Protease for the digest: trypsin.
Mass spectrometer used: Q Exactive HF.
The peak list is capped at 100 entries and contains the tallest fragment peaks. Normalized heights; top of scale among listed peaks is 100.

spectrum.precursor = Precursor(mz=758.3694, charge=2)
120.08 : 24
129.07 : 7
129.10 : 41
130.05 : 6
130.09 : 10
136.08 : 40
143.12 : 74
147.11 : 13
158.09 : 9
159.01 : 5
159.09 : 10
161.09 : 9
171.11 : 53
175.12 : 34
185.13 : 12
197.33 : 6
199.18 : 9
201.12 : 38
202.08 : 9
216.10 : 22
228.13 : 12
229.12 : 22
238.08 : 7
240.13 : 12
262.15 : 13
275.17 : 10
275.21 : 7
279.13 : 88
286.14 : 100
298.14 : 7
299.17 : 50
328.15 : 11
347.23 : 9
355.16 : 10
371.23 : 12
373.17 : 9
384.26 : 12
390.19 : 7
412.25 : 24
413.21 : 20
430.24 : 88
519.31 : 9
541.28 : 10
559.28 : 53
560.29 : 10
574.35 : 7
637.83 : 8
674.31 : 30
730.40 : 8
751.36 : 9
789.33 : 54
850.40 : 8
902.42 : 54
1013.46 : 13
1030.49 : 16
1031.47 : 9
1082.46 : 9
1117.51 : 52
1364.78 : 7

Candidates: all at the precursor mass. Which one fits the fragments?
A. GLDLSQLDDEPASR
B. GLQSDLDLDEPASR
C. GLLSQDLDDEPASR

It is A, GLDLSQLDDEPASR. Ion types: b and y; matched: 11 for A, 8 for B and 9 for C.

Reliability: 0.99
Peak identities:
143.12  a2+
158.09  y1-NH3+
171.11  b2+
175.12  y1+
201.12  int LS
216.10  int SQ
229.12  int LD
262.15  y2+
286.14  b3+
298.14  int EPA
413.21  y4-NH3+
430.24  y4+
541.28  y5-H2O+
559.28  y5+
674.31  y6+
789.33  y7+
902.42  y8+
1013.46  y9-NH3+
1030.49  y9+
1117.51  y10+